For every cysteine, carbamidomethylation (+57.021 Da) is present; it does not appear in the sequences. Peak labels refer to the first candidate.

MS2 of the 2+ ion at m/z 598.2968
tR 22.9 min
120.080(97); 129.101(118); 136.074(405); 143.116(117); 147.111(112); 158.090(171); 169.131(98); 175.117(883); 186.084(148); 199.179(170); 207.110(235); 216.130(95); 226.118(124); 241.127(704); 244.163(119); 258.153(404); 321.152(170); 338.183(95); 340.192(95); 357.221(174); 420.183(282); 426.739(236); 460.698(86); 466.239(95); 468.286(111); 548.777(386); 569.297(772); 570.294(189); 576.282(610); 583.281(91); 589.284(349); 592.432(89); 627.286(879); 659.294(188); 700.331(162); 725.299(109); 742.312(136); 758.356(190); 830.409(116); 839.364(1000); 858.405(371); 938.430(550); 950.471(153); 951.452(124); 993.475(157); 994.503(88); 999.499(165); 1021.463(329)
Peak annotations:
* 175.117 = y(1)
* 338.183 = y(2)
* 627.286 = y(5)
* 742.312 = y(6)
* 839.364 = y(7)
* 420.183 = y(7)²⁺
* 938.430 = y(8)
* 258.153 = b(2)
* 357.221 = b(3)
* 569.297 = b(5)
* 700.331 = b(6)
* 858.405 = b(8)
* 1021.463 = b(9)
* 158.090 = y(1)-NH3
* 321.152 = y(2)-NH3
* 241.127 = b(2)-NH3
* 340.192 = b(3)-NH3
* 830.409 = a(8)
* 993.475 = a(9)
* 589.284 = p-H2O²⁺
* 136.074 = immonium Y
Assignment: TRVPDMSAYR (prob. 99%)
PTMs: none; Error: -2.1 ppm; Share of listed intensity explained: 65%; Backbone bonds with an ion: 7 of 9; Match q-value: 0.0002; Precursor neutral mass: 1194.579 Da; Residues whose order the peaks leave open: T1-R2, S7-A8

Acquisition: Enzyme used for proteolysis: trypsin. MS instrument: Orbitrap Exploris 480 | fragmentation: HCD.